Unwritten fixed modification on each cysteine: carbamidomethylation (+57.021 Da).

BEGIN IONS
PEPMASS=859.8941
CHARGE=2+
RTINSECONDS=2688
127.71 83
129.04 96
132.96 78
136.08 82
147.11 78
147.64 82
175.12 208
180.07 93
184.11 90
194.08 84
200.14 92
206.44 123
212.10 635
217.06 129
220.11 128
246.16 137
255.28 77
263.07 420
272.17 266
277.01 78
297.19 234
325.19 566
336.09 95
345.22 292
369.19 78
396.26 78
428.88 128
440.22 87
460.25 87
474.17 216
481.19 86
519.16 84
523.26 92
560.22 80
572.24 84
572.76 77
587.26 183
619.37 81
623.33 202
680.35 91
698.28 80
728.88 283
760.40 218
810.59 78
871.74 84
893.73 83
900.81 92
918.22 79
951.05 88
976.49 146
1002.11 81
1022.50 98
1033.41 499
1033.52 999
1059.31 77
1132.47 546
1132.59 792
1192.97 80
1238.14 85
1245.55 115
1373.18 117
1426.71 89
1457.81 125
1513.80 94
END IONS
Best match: M(+15.99)DPNIVGSEHYDVAR (0.90)
Intensity explained: 16%
Bond coverage: 7 of 14
Species: Homo sapiens
Observed mass: 1717.774 Da
Explained peaks: 175.12 y1; 246.16 y2; 345.22 y3; 460.25 y4; 263.07 b2; 474.17 b4; 587.26 b5; 523.26 b5-CH4SO; 136.08 Y immonium

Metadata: Biological source: Homo sapiens. Sample details: clinical group: histologically normal; time: adult; material: adrenal gland; extract: SDS-PAGE gel protein fractionation; method: gel fractionation, LTQ Orbitrap Elite; fraction: 14. Dissociation method: HCD.